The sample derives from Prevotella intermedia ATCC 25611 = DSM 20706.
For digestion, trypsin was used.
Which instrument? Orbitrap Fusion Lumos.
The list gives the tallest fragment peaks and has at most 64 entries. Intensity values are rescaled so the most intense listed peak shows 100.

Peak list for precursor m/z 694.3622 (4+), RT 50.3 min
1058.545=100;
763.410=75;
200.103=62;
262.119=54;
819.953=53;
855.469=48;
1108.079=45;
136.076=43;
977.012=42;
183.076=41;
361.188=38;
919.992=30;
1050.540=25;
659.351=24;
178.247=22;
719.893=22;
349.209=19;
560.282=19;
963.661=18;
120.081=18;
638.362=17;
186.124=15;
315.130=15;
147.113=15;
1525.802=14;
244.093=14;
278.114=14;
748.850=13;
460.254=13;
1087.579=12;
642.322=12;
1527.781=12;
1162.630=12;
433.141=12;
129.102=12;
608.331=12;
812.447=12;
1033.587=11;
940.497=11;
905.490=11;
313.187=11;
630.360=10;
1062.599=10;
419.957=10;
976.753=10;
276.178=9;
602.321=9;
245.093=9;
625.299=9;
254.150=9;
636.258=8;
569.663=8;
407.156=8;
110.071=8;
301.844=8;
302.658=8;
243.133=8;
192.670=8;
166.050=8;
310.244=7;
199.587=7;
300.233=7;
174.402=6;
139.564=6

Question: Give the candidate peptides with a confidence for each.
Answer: AQFNVVYNEAISYLEKAKELDTTK (0.99)

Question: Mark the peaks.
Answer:
mz,ion
1058.545,y18(2+)
763.410,y13(2+)
200.103,b2
262.119,int FN
819.953,y14(2+)
855.469,y15(2+)
1108.079,y19(2+)
136.076,imm. Y
977.012,y17(2+)
183.076,b2-17
361.188,int FNV
919.992,y16(2+)
659.351,b6
719.893,y12(2+)
349.209,y3
560.282,b5
120.081,imm. F
638.362,y11(2+)
315.130,int NEA
147.113,y1
1525.802,y13
244.093,int NE
278.114,int YN
460.254,int FNVV
642.322,b6-17
1162.630,y10
129.102,y1-18
1033.587,y9
905.490,y8
313.187,int NVV
407.156,int YNE
243.133,int LE

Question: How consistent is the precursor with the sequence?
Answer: The calculated value is m/z 694.3616, and the resulting error is +0.8 ppm.

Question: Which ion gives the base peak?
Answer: It is y18(2+) at m/z 1058.545: the last 18 residues (YNEAISYLEKAKELDTTK), charge 2+.

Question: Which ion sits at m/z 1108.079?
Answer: The peak at m/z 1108.079 is y19(2+): the last 19 residues (VYNEAISYLEKAKELDTTK), charge 2+.